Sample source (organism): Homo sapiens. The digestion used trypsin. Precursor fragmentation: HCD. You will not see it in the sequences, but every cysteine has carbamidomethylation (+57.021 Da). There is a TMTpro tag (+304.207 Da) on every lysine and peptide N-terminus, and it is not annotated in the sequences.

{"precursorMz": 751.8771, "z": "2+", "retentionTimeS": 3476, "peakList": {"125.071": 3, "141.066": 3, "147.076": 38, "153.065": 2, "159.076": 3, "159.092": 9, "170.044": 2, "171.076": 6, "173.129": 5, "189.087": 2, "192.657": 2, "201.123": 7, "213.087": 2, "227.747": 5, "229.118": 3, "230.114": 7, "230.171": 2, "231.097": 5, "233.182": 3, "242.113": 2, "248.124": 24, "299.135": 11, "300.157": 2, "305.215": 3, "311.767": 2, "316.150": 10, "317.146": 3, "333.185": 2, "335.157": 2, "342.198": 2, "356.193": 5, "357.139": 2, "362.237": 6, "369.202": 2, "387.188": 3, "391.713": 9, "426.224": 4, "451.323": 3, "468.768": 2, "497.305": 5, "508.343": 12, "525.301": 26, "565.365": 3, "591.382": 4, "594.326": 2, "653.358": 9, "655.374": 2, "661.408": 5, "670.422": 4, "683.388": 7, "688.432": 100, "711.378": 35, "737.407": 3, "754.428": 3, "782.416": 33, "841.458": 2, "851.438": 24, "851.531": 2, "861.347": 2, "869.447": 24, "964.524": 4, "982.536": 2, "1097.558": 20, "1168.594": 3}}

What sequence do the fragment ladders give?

The 2+ precursor ion, m/z 751.8771, has neutral mass 1501.740 Da.

y series from the C-terminal end, starting value H2O + H+ (19.018):
y1 147.076: +128.058 = Q
y2 248.124: +101.048 = T
y3 335.157: +87.033 = S
Remainder from the last y ion to MH+: 1167.59 = a stretch that the mass alone does not identify

b ions read from the N-terminal end; the starting point is a proton (1.007):
b1 362.237: +361.230 = G with the terminal +304.21
b2 525.301: +163.064 = Y
b3 711.378: +186.077 = W
b4 782.416: +71.038 = A
b5 869.447: +87.031 = S
b6 982.536: +113.089 = L/I
b7 1097.558: +115.022 = D
b8 1168.594: +71.036 = A
MH+ less water exceeds the last b ion by 316.14, corresponding to a gap consistent with C(+57.02) + R

It matches GYWASLDASTQ, which is 1501.737 Da by calculation. The steps do not tell L from I, so the letters chosen there are not shown by the ladders.

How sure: 99%
Identified fragments: int(AS-H2O) 141.066, y1 147.076, int(AS) 159.076, imm(W) 159.092, int(ST-H2O) 171.076, int(SL-CO) 173.129, int(ST) 189.087, int(SL) 201.123, int(LD) 229.118, y2-H2O 230.114, y2-NH3 231.097, y2 248.124, int(LDA) 300.157, whole tag 305.215, int(SLD) 316.150, y3-H2O 317.146, y3 335.157, b1 362.237, int(ASLD) 387.188, a2 497.305, b2 525.301, a3 683.388, b3 711.378, b4 782.416, a5 841.458, b5-H2O 851.438, b5 869.447, b6-H2O 964.524, b6 982.536, b7 1097.558, b8 1168.594